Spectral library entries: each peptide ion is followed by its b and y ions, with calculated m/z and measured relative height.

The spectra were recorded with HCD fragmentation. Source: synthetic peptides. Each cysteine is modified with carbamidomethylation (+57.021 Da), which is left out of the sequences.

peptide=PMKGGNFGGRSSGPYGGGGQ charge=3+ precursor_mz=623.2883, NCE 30
147.08;100 "y1"
204.10;55 "y2"
229.10;16 "b2"
261.12;24 "y3"
318.14;15 "y4"
357.20;8 "b3"
375.16;30 "y5"
414.22;3 "b4"
471.24;2 "b5"
501.75;2 "b10^2"
538.23;3 "y6"
545.27;2 "b11^2"
585.28;6 "b6"
588.78;7 "b12^2"
617.29;64 "b13^2"
635.28;6 "y7"
665.82;13 "b14^2"
692.30;3 "y8"
732.35;4 "b7"
747.35;69 "b15^2"
775.86;36 "b16^2"
789.37;2 "b8"
804.37;41 "b17^2"
820.38;6 "y18^2"
832.88;50 "b18^2"
861.39;58 "b19^2"
1079.49;2 "y12"
1136.51;2 "y13"
1233.58;3 "b13"
1493.70;2 "b15"

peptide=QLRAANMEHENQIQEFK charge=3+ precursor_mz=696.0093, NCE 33
147.11;35 "y1"
242.15;5 "b2"
294.18;61 "y2"
327.69;4 "b6^2"
393.21;2 "b7^2"
398.25;1 "b3"
423.22;12 "y3"
457.73;2 "b8^2"
518.26;4 "y8^2"
526.26;39 "b9^2"
540.33;4 "b5"
551.28;14 "y4"
586.79;27 "y9^2"
590.78;30 "b10^2"
647.80;38 "b11^2"
654.37;25 "b6"
664.37;15 "y5"
711.83;100 "b12^2"
768.37;42 "b13^2"
785.41;22 "b7"
792.43;9 "y6"
809.37;3 "y13^2"
832.40;30 "b14^2"
844.89;3 "y14^2"
896.92;30 "b15^2"
906.47;30 "y7"
914.45;87 "b8"
970.46;4 "b16^2"
1035.51;28 "y8"
1051.51;8 "b9"
1172.57;12 "y9"
1180.55;6 "b10"
1294.60;3 "b11"
1422.65;1 "b12"

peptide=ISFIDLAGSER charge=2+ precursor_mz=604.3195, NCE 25
175.12;3 "y1"
201.12;32 "b2"
304.16;2 "y2"
348.19;32 "b3"
391.19;7 "y3"
430.73;2 "y8^2"
448.22;56 "y4"
461.28;13 "b4"
504.26;32 "y9^2"
519.25;55 "y5"
547.78;5 "y10^2"
576.30;17 "b5"
632.34;30 "y6"
689.39;5 "b6"
747.36;100 "y7"
760.42;5 "b7"
860.45;41 "y8"
1007.52;36 "y9"
1094.55;26 "y10"

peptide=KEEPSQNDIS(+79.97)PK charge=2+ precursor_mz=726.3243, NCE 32
147.11;9 "y1"
244.17;91 "y2"
258.14;22 "b2"
387.19;97 "b3"
411.16;26 "y3"
484.24;21 "b4"
524.25;17 "y4"
533.23;12 "y9^2"
571.27;6 "b5"
639.27;8 "y5"
699.33;7 "b6"
753.32;20 "y6"
813.37;7 "b7"
928.40;68 "b8"
1041.48;19 "b9"
1065.46;100 "y9"
1194.50;6 "y10"
1305.54;16 "b11"
1323.55;15 "y11"

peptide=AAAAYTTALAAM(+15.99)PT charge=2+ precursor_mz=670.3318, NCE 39
120.07;2 "y1"
143.08;22 "b2"
214.12;34 "b3"
217.12;100 "y2"
285.16;12 "b4"
364.15;6 "y3"
448.22;3 "b5"
549.27;1 "b6"
650.31;3 "b7"
721.35;3 "b8"
834.44;2 "b9"
905.47;2 "b10"

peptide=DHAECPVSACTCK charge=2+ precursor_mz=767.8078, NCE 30
147.11;4 "y1"
253.09;100 "b2"
307.14;13 "y2"
324.13;47 "b3"
405.17;1 "b7^2"
408.19;10 "y3"
453.17;34 "b4"
541.73;1 "y9^2"
568.22;17 "y4"
613.20;30 "b5"
639.26;11 "y5"
710.29;16 "y12^2"
726.29;28 "y6"
809.32;11 "b7"
825.36;5 "y7"
896.36;1 "b8"
922.41;66 "y8"
967.39;5 "b9"
1082.44;41 "y9"
1127.42;4 "b10"
1211.49;33 "y10"
1228.47;1 "b11"
1282.52;51 "y11"

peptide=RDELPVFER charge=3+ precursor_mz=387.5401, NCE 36
175.12;41 "y1"
226.12;3 "y3^2"
272.14;30 "b2"
304.16;9 "y2"
401.18;100 "b3"
451.23;49 "y3"
514.26;60 "b4"
550.30;26 "y4"
647.35;18 "y5"

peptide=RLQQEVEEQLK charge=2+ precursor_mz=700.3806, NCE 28
147.11;60 "y1"
260.20;60 "y2"
506.76;20 "b8^2"
517.30;20 "y4"
655.35;40 "b5"
754.42;60 "b6"
883.46;80 "b7"
1012.51;80 "b8"
1140.56;100 "b9"
1253.65;60 "b10"

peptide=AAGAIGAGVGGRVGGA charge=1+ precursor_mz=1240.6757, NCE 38
143.08;6 "b2"
200.10;41 "b3"
271.14;62 "b4"
303.17;11 "y4"
384.22;9 "b5"
441.25;13 "b6"
459.27;8 "y5"
512.28;8 "b7"
516.29;9 "y6"
569.30;14 "b8"
573.31;11 "y7"
729.40;11 "y9"
800.44;7 "y10"
857.46;8 "y11"
938.52;23 "b12"
1098.60;7 "y14"
1151.63;6 "b15"
1169.64;100 "y15"

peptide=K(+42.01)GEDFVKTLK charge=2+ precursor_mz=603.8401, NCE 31
147.11;59 "y1"
228.13;58 "b2"
260.20;34 "y2"
357.18;51 "b3"
361.24;50 "y3"
472.20;37 "b4"
474.25;11 "b8^2"
489.34;45 "y4"
490.28;3 "y8^2"
518.79;5 "y9^2"
588.41;24 "y5"
619.27;21 "b5"
718.34;25 "b6"
735.48;37 "y6"
846.44;9 "b7"
850.50;53 "y7"
947.48;24 "b8"
979.55;45 "y8"
1036.57;100 "y9"
1060.57;23 "b9"

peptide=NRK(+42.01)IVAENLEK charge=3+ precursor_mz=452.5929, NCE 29
147.11;10 "y1"
221.13;27 "b3^2"
271.15;8 "b2"
276.16;11 "y2"
277.67;8 "b4^2"
327.21;2 "b5^2"
352.18;2 "y6^2"
389.24;8 "y3"
441.26;64 "b3"
503.28;30 "y4"
554.34;75 "b4"
632.33;30 "y5"
653.41;17 "b5"
703.36;100 "y6"
724.45;3 "b6"
802.43;43 "y7"
967.53;1 "b8"

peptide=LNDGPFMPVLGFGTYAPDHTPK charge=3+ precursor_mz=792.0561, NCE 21
228.13;30 "b2"
343.16;17 "b3"
400.18;13 "b4"
543.76;4 "y10^2"
645.81;9 "y12^2"
694.35;13 "y6"
702.35;4 "y13^2"
765.39;9 "y7"
775.34;13 "b7"
800.41;100 "y15^2"
865.93;22 "y16^2"
928.45;4 "y8"
939.47;4 "y17^2"
987.99;65 "y18^2"
1016.50;52 "y19^2"
1074.02;87 "y20^2"
1086.52;9 "y10"
1131.04;9 "y21^2"
1290.61;4 "y12"

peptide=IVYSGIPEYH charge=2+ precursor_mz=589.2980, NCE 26
156.08;7 "y1"
213.16;71 "b2"
319.14;12 "y2"
376.22;8 "b3"
448.18;1 "y3"
463.26;3 "b4"
483.22;11 "y8^2"
520.28;7 "b5"
532.76;1 "y9^2"
545.24;100 "y4"
633.36;4 "b6"
658.32;6 "y5"
715.34;24 "y6"
802.37;35 "y7"
965.44;89 "y8"
1064.50;6 "y9"